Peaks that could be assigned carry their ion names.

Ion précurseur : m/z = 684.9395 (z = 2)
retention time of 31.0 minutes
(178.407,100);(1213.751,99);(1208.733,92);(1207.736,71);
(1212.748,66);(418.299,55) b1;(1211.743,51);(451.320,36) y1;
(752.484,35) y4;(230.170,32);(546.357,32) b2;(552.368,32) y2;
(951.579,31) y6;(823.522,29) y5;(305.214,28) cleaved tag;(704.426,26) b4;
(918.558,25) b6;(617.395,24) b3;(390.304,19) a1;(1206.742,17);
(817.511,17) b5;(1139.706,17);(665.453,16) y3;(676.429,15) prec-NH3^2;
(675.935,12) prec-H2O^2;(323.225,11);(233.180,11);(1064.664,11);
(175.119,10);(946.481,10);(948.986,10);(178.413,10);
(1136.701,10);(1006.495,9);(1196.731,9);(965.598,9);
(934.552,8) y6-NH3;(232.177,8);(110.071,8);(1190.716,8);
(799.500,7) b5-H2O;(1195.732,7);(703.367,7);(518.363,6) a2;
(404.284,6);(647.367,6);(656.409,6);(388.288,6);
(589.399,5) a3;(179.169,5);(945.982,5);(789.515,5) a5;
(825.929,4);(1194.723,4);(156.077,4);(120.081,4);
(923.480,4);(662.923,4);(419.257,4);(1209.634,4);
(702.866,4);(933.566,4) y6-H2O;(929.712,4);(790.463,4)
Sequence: (+304.21)-LQASLTK(+304.21) - 99%
Mods: a TMTpro tag on the N-terminus and a TMTpro tag on K7 | Mass error: +0.8 ppm | Backbone bonds with an ion: 6 of 6 | Protein: Homeobox protein cut-like 1 (CUX1, P39880) | Residues: 309-315 | Protein's organism: Homo sapiens | Precursor neutral mass: 1367.864 Da

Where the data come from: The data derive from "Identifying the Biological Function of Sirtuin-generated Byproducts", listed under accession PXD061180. The sample material stems from Homo sapiens. Sample details: strain: HCT116; material: cell lysate; extract: soluble fraction after 48-58 °C heat gradient; multiplexed treatments: water control, O-acetyl-ADP-ribose, ADP-ribose, nicotinamide, NAD, AMP (1 mM each). Enzyme: trypsin. Spectra were recorded on Orbitrap Fusion Lumos using HCD fragmentation.